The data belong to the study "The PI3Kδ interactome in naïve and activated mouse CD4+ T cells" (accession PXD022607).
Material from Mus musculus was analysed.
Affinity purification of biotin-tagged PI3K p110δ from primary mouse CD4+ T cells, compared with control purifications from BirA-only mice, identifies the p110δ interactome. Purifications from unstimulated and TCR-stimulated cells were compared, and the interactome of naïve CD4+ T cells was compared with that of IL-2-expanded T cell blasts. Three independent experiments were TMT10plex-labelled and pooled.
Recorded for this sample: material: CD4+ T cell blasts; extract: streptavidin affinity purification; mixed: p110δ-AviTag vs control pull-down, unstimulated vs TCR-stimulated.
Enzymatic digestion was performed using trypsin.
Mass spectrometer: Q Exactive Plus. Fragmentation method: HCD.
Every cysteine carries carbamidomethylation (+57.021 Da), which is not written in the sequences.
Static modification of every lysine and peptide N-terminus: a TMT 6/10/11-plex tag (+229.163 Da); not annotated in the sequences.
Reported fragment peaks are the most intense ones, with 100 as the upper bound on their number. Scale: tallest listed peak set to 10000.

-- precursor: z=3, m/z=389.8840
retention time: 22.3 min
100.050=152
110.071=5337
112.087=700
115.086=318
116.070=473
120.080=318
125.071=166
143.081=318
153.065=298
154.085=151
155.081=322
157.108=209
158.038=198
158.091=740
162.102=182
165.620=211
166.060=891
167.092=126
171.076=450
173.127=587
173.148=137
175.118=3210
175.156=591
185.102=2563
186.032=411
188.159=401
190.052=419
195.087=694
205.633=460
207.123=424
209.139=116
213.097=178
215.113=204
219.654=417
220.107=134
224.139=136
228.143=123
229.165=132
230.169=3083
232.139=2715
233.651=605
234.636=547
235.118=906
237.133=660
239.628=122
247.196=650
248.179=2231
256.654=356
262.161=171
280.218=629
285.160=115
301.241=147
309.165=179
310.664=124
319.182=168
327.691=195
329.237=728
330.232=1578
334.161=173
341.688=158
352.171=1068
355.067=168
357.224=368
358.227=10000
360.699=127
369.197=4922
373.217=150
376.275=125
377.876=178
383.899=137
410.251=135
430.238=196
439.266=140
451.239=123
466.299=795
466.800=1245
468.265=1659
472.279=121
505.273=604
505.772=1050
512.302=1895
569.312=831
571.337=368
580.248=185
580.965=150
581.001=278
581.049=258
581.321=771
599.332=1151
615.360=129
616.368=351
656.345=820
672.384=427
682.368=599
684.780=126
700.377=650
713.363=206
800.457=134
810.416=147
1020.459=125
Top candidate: QPGSTVHGR
Match confidence: very strong
Runners-up: n/a
Modified residues: only the fixed ones
Monoisotopic mass: 1166.6359 Da
Error: -4.9 ppm
Intensity explained: 67%
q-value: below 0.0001
Protein match: Filaggrin-2 (FLG2, Q5D862)
Protein positions: 2285-2293
Species: Homo sapiens
Neutral mass: 1166.630 Da
Peaks accounted for: 110.071 [imm(H)]; 112.087 [imm(R-NH3)]; 155.081 [internal PG]; 157.108 [y1-H2O]; 158.091 [y1-NH3]; 167.092 [internal HG-CO]; 175.118 [y1]; 185.102 [y3++]; 195.087 [internal HG]; 209.139 [internal VH-CO]; 215.113 [y2-NH3]; 230.169 [intact tag]; 232.139 [y2]; 234.636 [y4++]; 237.133 [internal VH]; 285.160 [y5++]; 330.232 [a1]; 352.171 [y3-NH3]; 358.227 [b1]; 369.197 [y3]; 451.239 [y4-NH3]; 468.265 [y4]; 512.302 [b3]; 569.312 [y5]; 571.337 [a4]; 581.321 [b4-H2O]; 599.332 [b4]; 656.345 [y6]; 672.384 [a5]; 682.368 [b5-H2O]; 700.377 [b5]; 713.363 [y7]; 810.416 [y8]